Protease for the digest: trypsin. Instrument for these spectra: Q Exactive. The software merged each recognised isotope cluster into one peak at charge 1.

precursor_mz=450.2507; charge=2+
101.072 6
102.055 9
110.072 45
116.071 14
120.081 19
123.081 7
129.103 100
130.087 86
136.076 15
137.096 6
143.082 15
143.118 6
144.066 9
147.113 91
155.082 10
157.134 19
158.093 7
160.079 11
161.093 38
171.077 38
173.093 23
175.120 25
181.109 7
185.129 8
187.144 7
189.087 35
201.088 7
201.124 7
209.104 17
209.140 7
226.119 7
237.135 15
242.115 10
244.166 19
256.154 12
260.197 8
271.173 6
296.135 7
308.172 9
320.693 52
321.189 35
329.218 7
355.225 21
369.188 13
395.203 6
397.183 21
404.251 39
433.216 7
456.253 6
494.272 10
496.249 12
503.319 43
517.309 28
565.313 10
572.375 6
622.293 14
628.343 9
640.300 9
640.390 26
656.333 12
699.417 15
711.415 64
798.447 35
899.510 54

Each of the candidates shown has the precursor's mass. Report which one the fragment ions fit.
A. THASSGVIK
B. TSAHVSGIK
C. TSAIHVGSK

Answer: B (TSAHVSGIK).

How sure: 99%
Marked peaks: 110.072 = immonium H; 129.103 = y1-H2O; 130.087 = y1-NH3; 147.113 = y1; 161.093 = a2; 171.077 = b2-H2O; 181.109 = int. AH-CO; 189.087 = b2; 209.104 = int. AH; 209.140 = int. HV-CO; 237.135 = int. HV; 242.115 = b3-H2O; 260.197 = y2; 296.135 = int. SAH; 308.172 = int. AHV; 320.693 = y6++; 369.188 = a4; 395.203 = int. SAHV; 397.183 = b4; 404.251 = y4; 496.249 = b5; 503.319 = y5; 622.293 = b7-H2O; 640.300 = b7; 711.415 = y7; 798.447 = y8